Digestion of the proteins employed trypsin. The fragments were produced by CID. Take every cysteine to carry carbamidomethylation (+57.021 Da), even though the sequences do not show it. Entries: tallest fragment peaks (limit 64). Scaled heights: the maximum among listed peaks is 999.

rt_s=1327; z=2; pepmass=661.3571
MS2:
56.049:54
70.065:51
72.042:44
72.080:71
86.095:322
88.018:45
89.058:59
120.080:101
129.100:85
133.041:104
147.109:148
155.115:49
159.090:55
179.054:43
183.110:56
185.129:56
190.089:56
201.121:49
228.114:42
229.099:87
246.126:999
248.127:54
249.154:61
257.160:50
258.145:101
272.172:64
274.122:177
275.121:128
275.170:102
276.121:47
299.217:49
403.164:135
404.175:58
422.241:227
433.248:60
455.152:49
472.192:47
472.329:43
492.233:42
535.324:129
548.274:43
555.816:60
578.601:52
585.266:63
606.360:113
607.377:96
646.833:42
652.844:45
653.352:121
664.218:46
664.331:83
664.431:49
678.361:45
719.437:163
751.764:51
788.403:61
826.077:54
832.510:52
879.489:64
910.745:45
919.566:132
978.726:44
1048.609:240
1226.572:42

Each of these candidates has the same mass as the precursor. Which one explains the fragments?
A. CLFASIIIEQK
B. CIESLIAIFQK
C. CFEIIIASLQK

B, i.e. CIESLIAIFQK. The b and y ion matches total 4 for A, 9 for B and 1 for C.

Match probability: 99%
Interpreted peaks:
275.170 y2 +QK
422.241 y3 +F
535.324 y4 +I
606.360 y5 +A
719.437 y6 +I
919.566 y8 +SL
1048.609 y9 +E
274.122 b2 +CI
403.164 b3 +E
257.160 y2-H2O
258.145 y2-NH3
472.192 b4-H2O
585.266 b5-H2O
133.041 a1
246.126 a2
652.844 precursor-NH3^2
185.129 internal-IA
86.095 Imm-L/I
120.080 Imm-F